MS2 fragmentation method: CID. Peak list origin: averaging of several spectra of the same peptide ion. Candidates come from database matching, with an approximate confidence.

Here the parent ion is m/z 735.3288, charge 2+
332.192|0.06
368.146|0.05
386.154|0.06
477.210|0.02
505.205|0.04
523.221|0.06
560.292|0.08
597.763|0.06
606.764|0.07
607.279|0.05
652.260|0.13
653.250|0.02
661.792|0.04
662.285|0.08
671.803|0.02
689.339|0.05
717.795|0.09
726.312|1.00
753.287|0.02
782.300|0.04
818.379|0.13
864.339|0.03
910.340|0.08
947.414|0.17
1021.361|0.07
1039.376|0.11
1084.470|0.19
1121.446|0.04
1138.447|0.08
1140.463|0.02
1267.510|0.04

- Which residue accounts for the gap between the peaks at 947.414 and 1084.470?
  It works out to 137.056, which fits histidine (H) (residue mass 137.059).

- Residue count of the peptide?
  Its length is 12 residues.

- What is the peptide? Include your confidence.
  EQQHEEEEVQGK
Conf.: firm

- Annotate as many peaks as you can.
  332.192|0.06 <y3>
368.146|0.05 <b3-18>
386.154|0.06 <b3>
477.210|0.02 <n/a>
505.205|0.04 <b4-18>
523.221|0.06 <b4>
560.292|0.08 <y5>
597.763|0.06 <y10-18^2>
606.764|0.07 <y10^2>
607.279|0.05 <n/a>
652.260|0.13 <b5>
653.250|0.02 <b11-18^2>
661.792|0.04 <y11-18^2>
662.285|0.08 <n/a>
671.803|0.02 <n/a>
689.339|0.05 <y6>
717.795|0.09 <n/a>
726.312|1.00 <precursor-18^2>
753.287|0.02 <n/a>
782.300|0.04 <n/a>
818.379|0.13 <y7>
864.339|0.03 <n/a>
910.340|0.08 <b7>
947.414|0.17 <y8>
1021.361|0.07 <b8-18>
1039.376|0.11 <b8>
1084.470|0.19 <y9>
1121.446|0.04 <b9-17>
1138.447|0.08 <b9>
1140.463|0.02 <n/a>
1267.510|0.04 <n/a>

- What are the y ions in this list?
  y3, y5, y6, y7, y8, y9 and y10.

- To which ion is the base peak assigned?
  Peak at m/z 726.312, assigned precursor-18^2: the whole peptide after loss of water.